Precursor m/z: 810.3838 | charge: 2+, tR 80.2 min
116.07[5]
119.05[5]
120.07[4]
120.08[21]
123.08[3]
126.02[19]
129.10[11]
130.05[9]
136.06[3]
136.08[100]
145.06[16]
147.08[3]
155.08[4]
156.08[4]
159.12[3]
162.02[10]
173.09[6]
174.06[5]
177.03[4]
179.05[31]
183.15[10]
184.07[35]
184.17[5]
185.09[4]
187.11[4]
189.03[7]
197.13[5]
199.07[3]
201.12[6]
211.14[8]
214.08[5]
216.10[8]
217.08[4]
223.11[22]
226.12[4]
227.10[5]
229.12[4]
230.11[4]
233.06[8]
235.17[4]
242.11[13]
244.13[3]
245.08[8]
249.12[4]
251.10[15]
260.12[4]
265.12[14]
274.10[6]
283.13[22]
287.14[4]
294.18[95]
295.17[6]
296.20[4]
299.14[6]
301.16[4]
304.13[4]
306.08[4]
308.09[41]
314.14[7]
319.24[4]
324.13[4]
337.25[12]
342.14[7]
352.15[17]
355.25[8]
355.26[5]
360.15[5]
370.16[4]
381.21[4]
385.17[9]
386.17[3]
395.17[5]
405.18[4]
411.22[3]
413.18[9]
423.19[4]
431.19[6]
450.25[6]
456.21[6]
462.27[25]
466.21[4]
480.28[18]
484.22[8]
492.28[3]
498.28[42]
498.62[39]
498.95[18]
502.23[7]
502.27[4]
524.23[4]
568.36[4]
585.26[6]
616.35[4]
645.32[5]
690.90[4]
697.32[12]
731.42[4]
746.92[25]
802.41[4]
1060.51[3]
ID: GSSGAAATQSLFTASYT (0.99)
Modifications: none
Formula: C69H106N18O27
Calculated mass: 1618.7475 Da
Error: +3.4 ppm
Bond coverage: 7 of 16
Source protein: Fructose-bisphosphate aldolase B (Aldob, Q91Y97)
Position in protein: 347-363
Organism: Mus musculus
Ion assignments: 120.07 -> y(1); 283.13 -> y(2); 370.16 -> y(3); 145.06 -> b(2); 360.15 -> b(5); 431.19 -> b(6); 502.23 -> b(7); 265.12 -> y(2)-18; 352.15 -> y(3)-18; 423.19 -> y(4)-18; 524.23 -> y(5)-18; 214.08 -> b(3)-18; 342.14 -> b(5)-18; 413.18 -> b(6)-18; 484.22 -> b(7)-18; 585.26 -> b(8)-18; 1060.51 -> b(12)-18; 216.10 -> internal SGA; 226.12 -> internal AAT-18; 242.11 -> internal TAS-18; 244.13 -> internal AAT; 260.12 -> internal TAS; 287.14 -> internal SGAA; 120.08 -> F immonium; 136.08 -> Y immonium

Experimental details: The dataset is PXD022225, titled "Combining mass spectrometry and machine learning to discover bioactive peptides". Derived from Mus musculus. Peptidome map of seven metabolically active mouse tissues (liver, muscle, ileum, brain, pancreas, epididymal and subcutaneous fat) from four diabetes-research mouse groups: leptin receptor-deficient db/db versus db/+ on C57BL/KS, and C57BL/6J on low-fat versus high-fat diet, with 12 animals per group. The data were used to train a machine learning model that ranks candidate bioactive peptides, some of which were then tested for function. Conditions of this sample: material: liver; strain: C57BL/KS; genotype: Lepr db/+; health: lean control; time: age 15 weeks. There was no protease digestion in this experiment. The peptide ions were fragmented by HCD.